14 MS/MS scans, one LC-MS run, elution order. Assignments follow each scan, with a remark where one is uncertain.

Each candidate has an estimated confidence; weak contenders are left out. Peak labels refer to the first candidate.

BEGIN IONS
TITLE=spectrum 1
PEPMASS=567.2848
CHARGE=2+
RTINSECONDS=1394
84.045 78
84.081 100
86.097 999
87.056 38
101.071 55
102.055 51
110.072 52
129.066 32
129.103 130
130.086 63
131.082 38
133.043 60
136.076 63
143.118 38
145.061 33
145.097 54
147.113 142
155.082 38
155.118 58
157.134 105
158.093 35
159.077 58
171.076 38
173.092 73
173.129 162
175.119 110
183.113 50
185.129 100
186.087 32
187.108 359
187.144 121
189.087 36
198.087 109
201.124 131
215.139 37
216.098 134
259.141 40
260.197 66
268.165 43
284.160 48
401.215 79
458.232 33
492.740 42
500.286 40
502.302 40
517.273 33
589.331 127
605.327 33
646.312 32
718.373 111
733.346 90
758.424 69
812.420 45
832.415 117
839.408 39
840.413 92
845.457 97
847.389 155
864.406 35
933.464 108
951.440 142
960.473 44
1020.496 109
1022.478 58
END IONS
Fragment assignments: 84.045 is immonium E-H2O, 86.097 is immonium L/I, 87.056 is immonium N, 102.055 is immonium E, 145.097 is a2, 155.082 is b2-H2O, 158.093 is y1-NH3, 173.092 is b2, 175.119 is y1, 268.165 is b3-H2O, 517.273 is y4, 646.312 is y5, 733.346 is y6, 847.389 is y7, 960.473 is y8
Top hit: ATINSENVER at M+1
Confidence in the match: very likely, 95%
Competing matches: nothing close
Explained intensity: 32%; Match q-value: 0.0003; Protein: Chaperone protein DnaJ subfamily C (GL50803_0016406, A8BQ93); Taxon: Giardia intestinalis; Measured neutral mass: 1132.555 Da (M+1 peak)

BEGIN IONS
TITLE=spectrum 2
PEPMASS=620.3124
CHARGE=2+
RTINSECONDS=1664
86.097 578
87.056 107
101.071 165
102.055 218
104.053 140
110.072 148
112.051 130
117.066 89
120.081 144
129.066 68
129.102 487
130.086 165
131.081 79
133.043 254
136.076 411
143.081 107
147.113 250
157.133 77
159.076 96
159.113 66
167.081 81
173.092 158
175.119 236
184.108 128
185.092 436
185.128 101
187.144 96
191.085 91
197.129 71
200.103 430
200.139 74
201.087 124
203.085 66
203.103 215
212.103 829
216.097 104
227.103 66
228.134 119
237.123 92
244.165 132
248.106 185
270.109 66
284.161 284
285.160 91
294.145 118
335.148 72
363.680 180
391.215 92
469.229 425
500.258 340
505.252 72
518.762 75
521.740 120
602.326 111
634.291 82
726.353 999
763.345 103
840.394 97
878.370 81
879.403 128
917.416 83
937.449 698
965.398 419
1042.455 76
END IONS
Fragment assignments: 87.056 is immonium N, 102.055 is immonium E, 175.119 is y1, 185.092 is b2-H2O, 203.103 is b2, 284.161 is b3-H2O, 363.680 is y7(2+), 469.229 is y9(2+), 500.258 is y5, 518.762 is y10(2+), 726.353 is y7, 840.394 is y8, 937.449 is y9
Top hit: TTVPNPEPNGGR at M+1
Confidence in the match: near certain, 99%
Competing matches: nothing close
Explained intensity: 35%; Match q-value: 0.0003; Protein: Kinase, NEK (GL50803_0015953, A8BGN5); Taxon: Giardia intestinalis; Measured neutral mass: 1238.610 Da (M+1 peak)

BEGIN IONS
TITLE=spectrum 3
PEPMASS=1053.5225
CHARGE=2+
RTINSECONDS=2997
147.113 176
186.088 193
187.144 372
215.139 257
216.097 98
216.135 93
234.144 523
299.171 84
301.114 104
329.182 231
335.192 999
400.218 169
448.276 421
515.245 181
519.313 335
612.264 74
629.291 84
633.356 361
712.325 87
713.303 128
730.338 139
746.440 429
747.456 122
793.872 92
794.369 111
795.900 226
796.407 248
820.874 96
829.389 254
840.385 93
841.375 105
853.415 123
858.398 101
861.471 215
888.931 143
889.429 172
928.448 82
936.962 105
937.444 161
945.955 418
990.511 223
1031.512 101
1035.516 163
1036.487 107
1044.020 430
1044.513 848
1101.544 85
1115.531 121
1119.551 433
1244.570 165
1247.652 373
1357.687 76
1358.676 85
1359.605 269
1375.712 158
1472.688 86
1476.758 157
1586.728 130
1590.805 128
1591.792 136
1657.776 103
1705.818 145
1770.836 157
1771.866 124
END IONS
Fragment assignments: 147.113 is y1, 186.088 is internal-NA, 187.144 is a2, 215.139 is b2, 216.097 is internal-NT, 216.135 is y2-H2O, 234.144 is y2, 299.171 is internal-LNA, 301.114 is internal-NAD, 329.182 is b3, 335.192 is y3, 400.218 is b4, 448.276 is y4, 515.245 is b5, 519.313 is y5, 612.264 is b6-NH3, 629.291 is b6, 633.356 is y6, 712.325 is b7-H2O, 713.303 is b7-NH3, 730.338 is b7, 746.440 is y7, 793.872 is b14(2+), 794.369 is b14(2+)+i, 795.900 is y14(2+), 796.407 is y14(2+)+i, 820.874 is b15-NH3(2+), 829.389 is b15(2+), 840.385 is b8-H2O, 841.375 is b8-NH3, 853.415 is y15(2+), 858.398 is b8, 861.471 is y8, 888.931 is y16(2+), 889.429 is y16(2+)+i, 937.444 is y17-NH3(2+), 945.955 is y17(2+), 990.511 is y9, 1044.020 is precursor-H2O(2+), 1044.513 is precursor-NH3(2+), 1101.544 is y10-H2O, 1115.531 is b10, 1119.551 is y10, 1244.570 is b11, 1247.652 is y11, 1357.687 is y12-H2O, 1358.676 is y12-NH3, 1359.605 is b12, 1375.712 is y12, 1472.688 is b13, 1476.758 is y13, 1586.728 is b14, 1590.805 is y14, 1657.776 is b15, 1705.818 is y15, 1770.836 is b16
Top hit: TLNADNTQKEEDLNALTSK at M+1
Confidence in the match: near certain, 99%
Competing matches: nothing close
Explained intensity: 93%; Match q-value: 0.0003; Protein: Uncharacterized protein (GL50803_0017249, A8BAF5); Taxon: Giardia intestinalis; Measured neutral mass: 2105.030 Da (M+1 peak)

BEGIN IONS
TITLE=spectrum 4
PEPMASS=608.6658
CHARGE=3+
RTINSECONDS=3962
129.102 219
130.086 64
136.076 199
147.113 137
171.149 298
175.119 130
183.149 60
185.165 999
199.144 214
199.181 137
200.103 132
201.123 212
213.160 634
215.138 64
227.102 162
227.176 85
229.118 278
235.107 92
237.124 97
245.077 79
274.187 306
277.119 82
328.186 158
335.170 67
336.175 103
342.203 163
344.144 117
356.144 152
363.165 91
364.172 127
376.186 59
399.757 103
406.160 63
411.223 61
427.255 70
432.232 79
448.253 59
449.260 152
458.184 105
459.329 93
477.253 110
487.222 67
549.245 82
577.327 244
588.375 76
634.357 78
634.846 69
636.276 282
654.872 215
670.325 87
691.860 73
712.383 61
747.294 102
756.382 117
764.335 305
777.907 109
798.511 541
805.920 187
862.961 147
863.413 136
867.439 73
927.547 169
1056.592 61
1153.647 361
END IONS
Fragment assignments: 129.102 is y1-H2O, 130.086 is y1-NH3, 147.113 is y1, 185.165 is a2, 213.160 is b2, 342.203 is internal-LVE, 344.144 is internal-VED, 356.144 is internal-PEE, 399.757 is y7(2+), 411.223 is internal-PLEA, 427.255 is internal-LEAL, 459.329 is y4, 577.327 is y10(2+), 588.375 is y5, 691.860 is y12(2+), 756.382 is y13(2+), 798.511 is y7, 805.920 is y14(2+), 927.547 is y8, 1056.592 is y9, 1153.647 is y10
Top hit: VLVEDNPEEPLEALKK at M+1
Confidence in the match: near certain, 99%
Competing matches: nothing close
Explained intensity: 45%; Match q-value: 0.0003; Protein: Kinase, NEK (GL50803_0024321, A8BUH6); Taxon: Giardia intestinalis; Measured neutral mass: 1822.976 Da (M+1 peak)

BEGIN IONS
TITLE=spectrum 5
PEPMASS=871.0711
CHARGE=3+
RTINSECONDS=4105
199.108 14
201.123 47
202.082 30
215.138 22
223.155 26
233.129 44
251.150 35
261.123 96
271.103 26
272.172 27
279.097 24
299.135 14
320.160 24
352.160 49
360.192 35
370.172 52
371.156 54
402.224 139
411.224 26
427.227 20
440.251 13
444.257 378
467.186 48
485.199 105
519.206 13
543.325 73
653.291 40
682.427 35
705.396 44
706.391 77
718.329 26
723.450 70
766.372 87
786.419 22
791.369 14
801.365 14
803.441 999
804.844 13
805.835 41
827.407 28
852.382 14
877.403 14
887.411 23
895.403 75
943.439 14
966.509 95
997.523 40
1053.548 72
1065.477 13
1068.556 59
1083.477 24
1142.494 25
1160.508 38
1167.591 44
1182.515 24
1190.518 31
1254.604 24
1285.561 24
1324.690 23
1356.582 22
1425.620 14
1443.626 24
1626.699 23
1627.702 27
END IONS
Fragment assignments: 202.082 is internal-SN, 233.129 is internal-YP-CO, 261.123 is internal-YP, 299.135 is b4, 352.160 is b5-H2O, 360.192 is internal-PYV, 370.172 is b5, 371.156 is internal-PSAD, 402.224 is y7(2+), 411.224 is internal-PALE, 427.227 is y4-NH3, 444.257 is y4, 467.186 is b6-H2O, 485.199 is b6, 543.325 is y5, 653.291 is b8, 706.391 is y6, 766.372 is b9, 786.419 is y7-NH3, 803.441 is y7, 877.403 is b10-H2O, 966.509 is y8, 1053.548 is y9, 1065.477 is b12-H2O, 1167.591 is y10, 1254.604 is y11, 1285.561 is b14, 1356.582 is b15, 1425.620 is b16-H2O, 1443.626 is b16, 1626.699 is b18-H2O, 1627.702 is b18-H2O+i
Top hit: GGPSADPALESTSDASNSYPYVPATR at M+1
Confidence in the match: near certain, 99%
Competing matches: nothing close
Explained intensity: 75%; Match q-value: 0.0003; Protein: Sec1 family protein (GL50803_0013528, A8BKM0); Taxon: Giardia intestinalis; Measured neutral mass: 2610.191 Da (M+1 peak)

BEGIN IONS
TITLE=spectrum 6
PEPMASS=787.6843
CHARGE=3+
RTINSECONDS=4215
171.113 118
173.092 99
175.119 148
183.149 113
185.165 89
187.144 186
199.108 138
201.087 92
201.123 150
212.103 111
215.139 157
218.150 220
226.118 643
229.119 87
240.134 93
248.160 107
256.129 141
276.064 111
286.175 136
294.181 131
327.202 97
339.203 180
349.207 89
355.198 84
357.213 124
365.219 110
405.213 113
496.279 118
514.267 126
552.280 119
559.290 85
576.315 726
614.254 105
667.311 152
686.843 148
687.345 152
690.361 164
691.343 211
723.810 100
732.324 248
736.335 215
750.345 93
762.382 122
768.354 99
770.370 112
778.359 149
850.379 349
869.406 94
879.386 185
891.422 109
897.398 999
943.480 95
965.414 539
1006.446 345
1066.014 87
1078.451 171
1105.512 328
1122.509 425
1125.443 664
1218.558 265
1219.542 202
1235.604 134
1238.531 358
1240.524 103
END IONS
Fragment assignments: 201.123 is y2-NH3, 212.103 is internal-NP, 218.150 is y2, 226.118 is internal-PQ, 240.134 is y4(2+), 276.064 is internal-C(+57.02)D, 339.203 is internal-PQL, 365.219 is y3, 405.213 is b3, 552.280 is b4, 559.290 is y5-NH3, 576.315 is y5, 667.311 is b5, 690.361 is y6, 723.810 is y12-NH3(2+), 732.324 is y12(2+), 750.345 is b6-H2O, 768.354 is b6, 850.379 is y7, 869.406 is a7, 879.386 is b7-H2O, 897.398 is b7, 965.414 is y8, 1122.509 is b9, 1125.443 is y9, 1218.558 is b10-NH3, 1235.604 is b10, 1238.531 is y10
Top hit: KEFFDTEPQLC(+57.02)DC(+57.02)NPNFAK at M+1
Confidence in the match: near certain, 98%
Competing matches: nothing close
Explained intensity: 60%; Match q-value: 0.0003; Protein: Sodium/potassium-transporting ATPase subunit alpha (GL50803_0096670, A8BV45); Taxon: Giardia intestinalis; Measured neutral mass: 2360.031 Da (M+1 peak)

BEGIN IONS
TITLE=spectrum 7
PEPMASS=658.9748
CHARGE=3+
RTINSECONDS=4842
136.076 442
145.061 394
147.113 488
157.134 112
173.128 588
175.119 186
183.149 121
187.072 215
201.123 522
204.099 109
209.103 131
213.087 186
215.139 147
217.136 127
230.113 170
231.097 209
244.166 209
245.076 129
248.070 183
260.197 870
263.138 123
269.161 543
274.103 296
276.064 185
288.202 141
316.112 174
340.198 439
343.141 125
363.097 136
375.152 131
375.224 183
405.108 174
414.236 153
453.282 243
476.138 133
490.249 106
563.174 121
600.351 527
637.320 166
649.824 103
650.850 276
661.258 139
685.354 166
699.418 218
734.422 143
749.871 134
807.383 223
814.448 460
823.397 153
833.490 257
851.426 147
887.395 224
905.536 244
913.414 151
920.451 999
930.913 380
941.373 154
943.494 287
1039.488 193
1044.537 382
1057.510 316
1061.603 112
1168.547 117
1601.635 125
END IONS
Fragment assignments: 147.113 is y1, 173.128 is a2, 201.123 is b2, 260.197 is y2, 316.112 is internal-DEA, 343.141 is b3-H2O, 363.097 is internal-SC(+57.02)D, 375.224 is y3, 405.108 is internal-C(+57.02)DE, 490.249 is y4, 637.320 is y5, 649.824 is y10(2+), 661.258 is internal-PWFDD, 685.354 is y11(2+), 749.871 is y12(2+), 807.383 is y13(2+), 823.397 is y6, 887.395 is y14(2+), 920.451 is y7, 930.913 is y15(2+), 1039.488 is y8-H2O, 1057.510 is y8, 1168.547 is y9-NH3
Top hit: ISC(+57.02)DEALQHPWFDDLK at M+1
Confidence in the match: near certain, 99%
Competing matches: nothing close
Explained intensity: 42%; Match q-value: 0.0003; Protein: Kinase, CMGC CDK (GL50803_0015397, A8B8J3); Taxon: Giardia intestinalis; Measured neutral mass: 1973.903 Da (M+1 peak)

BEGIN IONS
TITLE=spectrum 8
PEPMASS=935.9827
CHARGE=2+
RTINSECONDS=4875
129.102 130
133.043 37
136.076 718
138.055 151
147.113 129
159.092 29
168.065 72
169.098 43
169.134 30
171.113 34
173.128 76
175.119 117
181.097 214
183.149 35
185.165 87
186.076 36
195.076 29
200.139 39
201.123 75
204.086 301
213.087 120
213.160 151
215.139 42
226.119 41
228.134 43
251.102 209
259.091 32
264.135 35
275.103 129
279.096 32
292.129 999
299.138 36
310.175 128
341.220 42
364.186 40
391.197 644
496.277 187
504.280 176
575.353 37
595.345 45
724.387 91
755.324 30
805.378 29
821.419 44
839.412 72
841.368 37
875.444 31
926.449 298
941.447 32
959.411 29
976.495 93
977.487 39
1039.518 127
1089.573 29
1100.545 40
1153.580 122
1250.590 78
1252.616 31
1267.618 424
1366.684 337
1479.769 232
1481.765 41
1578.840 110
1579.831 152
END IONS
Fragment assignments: 129.102 is y1-H2O, 136.076 is immonium Y, 147.113 is y1, 173.128 is internal-LS-CO, 185.165 is internal-VL-CO, 200.139 is internal-QV-CO, 201.123 is internal-LS, 213.160 is internal-VL, 228.134 is internal-QV, 264.135 is a2, 275.103 is b2-NH3, 292.129 is b2, 310.175 is y2, 341.220 is internal-QVL, 391.197 is b3, 496.277 is y4, 504.280 is b4, 595.345 is y5, 724.387 is y6, 839.412 is y7, 926.449 is y8, 1153.580 is y10, 1250.590 is y11-NH3, 1267.618 is y11, 1366.684 is y12, 1479.769 is y13, 1578.840 is y14, 1579.831 is y14+i
Top hit: YQVLVNNLSDEVSVYK at M+1
Confidence in the match: near certain, 99%
Competing matches: nothing close
Explained intensity: 71%; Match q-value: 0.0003; Protein: Uncharacterized protein (GL50803_0013651, A0A644EZ44); Taxon: Giardia intestinalis; Measured neutral mass: 1869.951 Da (M+1 peak)

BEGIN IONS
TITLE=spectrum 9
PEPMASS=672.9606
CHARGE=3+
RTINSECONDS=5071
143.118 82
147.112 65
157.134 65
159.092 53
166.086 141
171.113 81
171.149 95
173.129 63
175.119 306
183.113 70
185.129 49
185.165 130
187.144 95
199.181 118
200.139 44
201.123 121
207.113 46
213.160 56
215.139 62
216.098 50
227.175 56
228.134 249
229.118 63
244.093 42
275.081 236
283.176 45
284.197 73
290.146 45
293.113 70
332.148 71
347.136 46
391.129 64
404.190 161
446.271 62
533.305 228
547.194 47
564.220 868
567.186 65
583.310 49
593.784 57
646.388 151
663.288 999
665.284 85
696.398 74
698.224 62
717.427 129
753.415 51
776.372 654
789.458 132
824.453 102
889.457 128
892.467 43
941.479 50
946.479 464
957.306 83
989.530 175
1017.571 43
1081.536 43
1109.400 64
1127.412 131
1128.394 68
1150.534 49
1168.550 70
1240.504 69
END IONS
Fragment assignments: 143.118 is internal-IG-CO, 171.113 is internal-IG, 175.119 is y1, 185.165 is internal-LV-CO, 199.181 is internal-LL-CO, 201.123 is internal-DI-CO, 213.160 is internal-LV, 227.175 is internal-LL, 229.118 is internal-DI, 275.081 is b3, 284.197 is internal-IGL, 290.146 is y2, 293.113 is internal-YE, 332.148 is y5(2+), 391.129 is internal-MGSD, 404.190 is y3, 547.194 is y4-NH3, 564.220 is y4, 567.186 is b5, 663.288 is y5, 698.224 is b6, 776.372 is y6, 889.457 is y7, 946.479 is y8, 957.306 is b9, 1109.400 is b11-H2O, 1127.412 is b11, 1240.504 is b12
Top hit: GGC(+57.02)YEMGSDIGLLVC(+57.02)NDR at M+1
Confidence in the match: near certain, 99%
Competing matches: nothing close
Explained intensity: 65%; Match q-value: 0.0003; Measured neutral mass: 2015.860 Da (M+1 peak)

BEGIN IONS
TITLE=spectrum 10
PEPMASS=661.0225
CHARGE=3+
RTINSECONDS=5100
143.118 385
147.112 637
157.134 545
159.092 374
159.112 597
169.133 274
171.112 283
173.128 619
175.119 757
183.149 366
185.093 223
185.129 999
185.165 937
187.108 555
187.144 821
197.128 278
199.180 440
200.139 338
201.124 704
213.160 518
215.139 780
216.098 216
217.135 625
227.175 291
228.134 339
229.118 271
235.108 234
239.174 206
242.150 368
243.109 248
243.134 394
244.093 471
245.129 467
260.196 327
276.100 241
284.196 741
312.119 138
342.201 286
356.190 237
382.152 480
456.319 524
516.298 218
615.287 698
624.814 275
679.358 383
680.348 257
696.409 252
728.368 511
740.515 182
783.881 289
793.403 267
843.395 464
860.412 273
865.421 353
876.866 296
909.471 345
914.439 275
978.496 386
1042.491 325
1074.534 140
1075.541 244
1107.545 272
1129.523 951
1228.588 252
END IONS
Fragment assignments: 157.134 is a2, 175.119 is y1, 185.129 is b2, 216.098 is internal-SGA, 284.196 is b3, 356.190 is internal-IQN, 615.287 is y5, 728.368 is y6, 783.881 is y15-NH3(2+), 843.395 is y7, 914.439 is y8, 1042.491 is y10, 1129.523 is y11, 1228.588 is y12
Top hit: LAVIQNLVSGAADISSEHR at M+1
Confidence in the match: near certain, 99%
Competing matches: nothing close
Explained intensity: 27%; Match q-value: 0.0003; Protein: Uncharacterized protein (GL50803_00113722, A8B3H3); Taxon: Giardia intestinalis; Measured neutral mass: 1980.046 Da (M+1 peak)

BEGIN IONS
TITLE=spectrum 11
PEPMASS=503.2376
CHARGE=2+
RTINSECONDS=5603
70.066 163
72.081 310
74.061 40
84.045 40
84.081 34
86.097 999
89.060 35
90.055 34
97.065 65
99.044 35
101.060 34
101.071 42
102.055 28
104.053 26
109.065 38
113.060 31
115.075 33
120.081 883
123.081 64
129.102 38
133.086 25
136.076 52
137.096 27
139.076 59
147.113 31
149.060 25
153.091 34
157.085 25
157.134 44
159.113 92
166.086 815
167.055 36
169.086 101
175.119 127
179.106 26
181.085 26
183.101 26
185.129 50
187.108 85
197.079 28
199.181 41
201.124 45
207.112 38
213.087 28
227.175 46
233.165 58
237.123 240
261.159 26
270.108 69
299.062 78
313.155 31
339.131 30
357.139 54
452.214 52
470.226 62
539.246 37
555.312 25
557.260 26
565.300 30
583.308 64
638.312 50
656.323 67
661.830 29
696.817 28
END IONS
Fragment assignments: none
Top hit: no reliable match
Measured neutral mass: 1004.461 Da

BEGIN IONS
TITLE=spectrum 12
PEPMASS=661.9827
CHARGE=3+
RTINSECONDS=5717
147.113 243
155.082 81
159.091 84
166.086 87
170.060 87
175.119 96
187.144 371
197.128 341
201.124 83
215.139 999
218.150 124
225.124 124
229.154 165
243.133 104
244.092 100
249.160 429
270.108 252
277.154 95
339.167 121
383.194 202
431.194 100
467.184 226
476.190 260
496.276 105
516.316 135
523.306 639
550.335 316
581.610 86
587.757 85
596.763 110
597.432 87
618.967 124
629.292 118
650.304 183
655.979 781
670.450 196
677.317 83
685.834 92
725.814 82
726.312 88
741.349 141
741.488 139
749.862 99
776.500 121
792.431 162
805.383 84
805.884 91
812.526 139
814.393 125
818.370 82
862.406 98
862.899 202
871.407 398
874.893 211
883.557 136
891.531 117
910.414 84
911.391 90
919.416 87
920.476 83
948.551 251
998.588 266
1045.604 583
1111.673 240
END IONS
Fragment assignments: 147.113 is y1, 201.124 is y2-NH3, 215.139 is a2, 218.150 is y2, 225.124 is b2-H2O, 243.133 is b2, 339.167 is b3-H2O, 516.316 is y5, 618.967 is y16(3+), 629.292 is y11(2+), 655.979 is precursor-H2O(3+), 677.317 is y12-NH3(2+), 685.834 is y12(2+), 741.349 is y13-NH3(2+), 749.862 is y13(2+), 792.431 is y7, 805.383 is y14-H2O(2+), 805.884 is y14-NH3(2+), 814.393 is y14(2+), 862.406 is y15-H2O(2+), 862.899 is y15-NH3(2+), 871.407 is y15(2+), 920.476 is y8
Top hit: ELNEQIADLQFELANAK and a calcium ion in place of two protons (+37.947 Da), position not fixed by the fragments
Confidence in the match: very likely, 90%
Competing matches: nothing close
Measured neutral mass: 1982.926 Da

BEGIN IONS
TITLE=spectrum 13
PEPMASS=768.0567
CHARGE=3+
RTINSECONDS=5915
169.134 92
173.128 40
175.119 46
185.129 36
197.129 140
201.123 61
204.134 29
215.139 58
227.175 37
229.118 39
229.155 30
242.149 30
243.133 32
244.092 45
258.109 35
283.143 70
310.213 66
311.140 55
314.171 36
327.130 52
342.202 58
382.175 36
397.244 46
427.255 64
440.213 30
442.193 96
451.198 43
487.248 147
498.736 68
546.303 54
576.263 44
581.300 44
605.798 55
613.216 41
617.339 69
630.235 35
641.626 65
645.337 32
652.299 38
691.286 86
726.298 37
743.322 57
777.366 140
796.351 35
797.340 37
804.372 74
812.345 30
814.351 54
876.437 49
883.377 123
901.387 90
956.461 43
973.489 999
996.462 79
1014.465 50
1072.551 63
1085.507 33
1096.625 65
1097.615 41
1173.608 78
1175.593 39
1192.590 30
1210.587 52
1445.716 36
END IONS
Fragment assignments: 169.134 is internal-VP-CO, 173.128 is internal-SL-CO, 175.119 is y1, 185.129 is internal-LA, 197.129 is internal-VP, 201.123 is internal-SL, 215.139 is internal-LT, 227.175 is internal-LL, 243.133 is internal-EL, 244.092 is internal-QD, 258.109 is b2, 314.171 is internal-ELA, 397.244 is internal-TVPV, 487.248 is y9(2+), 546.303 is y5, 613.216 is b5-NH3, 617.339 is y6, 630.235 is b5, 726.298 is b6-NH3, 743.322 is b6, 777.366 is y7, 796.351 is b7-H2O, 797.340 is b7-NH3, 814.351 is b7, 876.437 is y8, 883.377 is b8-H2O, 901.387 is b8, 956.461 is y9-NH3, 973.489 is y9, 996.462 is b9-H2O, 1014.465 is b9, 1072.551 is y10, 1173.608 is y11, 1210.587 is b11-H2O
Top hit: QEQDELASLLTVPVC(+57.02)AGTVNR at M+2
Confidence in the match: near certain, 99%
Competing matches: nothing close
Explained intensity: 67%; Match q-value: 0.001; Protein: Eukaryotic translation initiation factor 6 (EIF6, A8B8Z3); Taxon: Giardia intestinalis; Measured neutral mass: 2301.148 Da (M+2 peak)

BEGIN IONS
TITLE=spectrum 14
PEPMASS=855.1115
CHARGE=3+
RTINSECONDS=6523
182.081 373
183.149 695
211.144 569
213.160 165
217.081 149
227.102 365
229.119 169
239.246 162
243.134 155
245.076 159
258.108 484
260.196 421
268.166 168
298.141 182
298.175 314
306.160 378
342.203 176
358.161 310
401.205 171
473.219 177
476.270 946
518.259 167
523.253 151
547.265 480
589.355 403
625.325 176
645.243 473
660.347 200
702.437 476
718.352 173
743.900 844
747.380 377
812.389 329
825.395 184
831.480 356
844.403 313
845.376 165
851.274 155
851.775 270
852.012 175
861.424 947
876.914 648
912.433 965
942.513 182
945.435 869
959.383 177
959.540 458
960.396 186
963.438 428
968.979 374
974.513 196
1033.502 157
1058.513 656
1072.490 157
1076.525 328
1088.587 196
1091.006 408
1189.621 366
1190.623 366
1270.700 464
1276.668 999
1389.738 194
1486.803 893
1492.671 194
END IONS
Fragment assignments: 183.149 is internal-LP-CO, 211.144 is internal-LP, 217.081 is internal-ES, 243.134 is internal-EL, 258.108 is internal-QE, 260.196 is y2, 298.175 is internal-PLS, 401.205 is internal-EGTL, 476.270 is y4, 518.259 is b4, 589.355 is y5, 702.437 is y6, 743.900 is y13(2+), 831.480 is y7, 942.513 is y8-NH3, 945.435 is b9-H2O, 959.540 is y8, 963.438 is b9, 1058.513 is b10-H2O, 1076.525 is b10, 1088.587 is y9, 1189.621 is y10, 1190.623 is y10+i, 1276.668 is y11, 1389.738 is y12, 1486.803 is y13
Top hit: LFQESAEGTLPLSTEQELLSELK at M+1
Confidence in the match: near certain, 99%
Competing matches: nothing close
Explained intensity: 52%; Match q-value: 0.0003; Protein: Ankyrin repeat protein 1 (GL50803_0040016, A0A644F5X2); Taxon: Giardia intestinalis; Measured neutral mass: 2562.313 Da (M+1 peak)

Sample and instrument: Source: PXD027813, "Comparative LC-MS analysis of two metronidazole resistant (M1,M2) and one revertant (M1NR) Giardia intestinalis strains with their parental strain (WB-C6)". Species of origin: Giardia lamblia ATCC 50803. The digest was prepared with trypsin. These are HCD spectra acquired on Q Exactive Plus.